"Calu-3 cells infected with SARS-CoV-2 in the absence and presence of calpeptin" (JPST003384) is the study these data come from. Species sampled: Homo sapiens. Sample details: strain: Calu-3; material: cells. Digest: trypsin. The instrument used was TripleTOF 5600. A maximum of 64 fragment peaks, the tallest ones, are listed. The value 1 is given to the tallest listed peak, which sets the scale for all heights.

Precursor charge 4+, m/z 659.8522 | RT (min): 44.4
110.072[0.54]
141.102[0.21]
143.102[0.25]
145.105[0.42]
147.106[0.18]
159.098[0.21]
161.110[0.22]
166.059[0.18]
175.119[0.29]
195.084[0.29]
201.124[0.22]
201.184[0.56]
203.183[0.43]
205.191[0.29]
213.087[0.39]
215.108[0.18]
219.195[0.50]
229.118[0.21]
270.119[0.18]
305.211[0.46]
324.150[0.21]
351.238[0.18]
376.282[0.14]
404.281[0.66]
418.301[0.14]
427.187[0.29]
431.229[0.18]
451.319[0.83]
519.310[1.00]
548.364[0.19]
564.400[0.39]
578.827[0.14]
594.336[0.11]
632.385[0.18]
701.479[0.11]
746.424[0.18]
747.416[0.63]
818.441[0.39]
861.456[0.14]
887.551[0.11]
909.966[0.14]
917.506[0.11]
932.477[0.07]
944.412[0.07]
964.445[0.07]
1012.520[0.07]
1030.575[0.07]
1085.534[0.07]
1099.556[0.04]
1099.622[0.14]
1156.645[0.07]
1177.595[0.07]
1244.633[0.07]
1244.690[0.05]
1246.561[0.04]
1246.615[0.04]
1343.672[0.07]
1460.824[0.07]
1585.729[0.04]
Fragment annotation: 451.319 is y1 +K[+304.2054], 564.400 is y2 +L, 351.238 is y3^2 +H, 887.551 is y4 +W, 1099.622 is y6 +PD, 1156.645 is y7 +G, 578.827 is y7^2, 861.456 is y12^2, 909.966 is y13^2 +P, 404.281 is b1 +[+304.2054]-V, 519.310 is b2 +D, 632.385 is b3 +I, 747.416 is b4 +D, 818.441 is b5 +A, 1244.633 is b9, 1012.520 is b7-18, 376.282 is a1, 201.124 is int(DI-28), 213.087 is int(PD), 229.118 is int(DI), 110.072 is immonium H, 305.211 is intact tag
Ranking:
* [+304.2054]-VDIDAPDVDVHGPDWHLK[+304.2054] [99%]
Mods: an iTRAQ 8-plex tag on the N-terminus and an iTRAQ 8-plex tag on K18; Error: -2.2 ppm; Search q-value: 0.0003; Species: Homo sapiens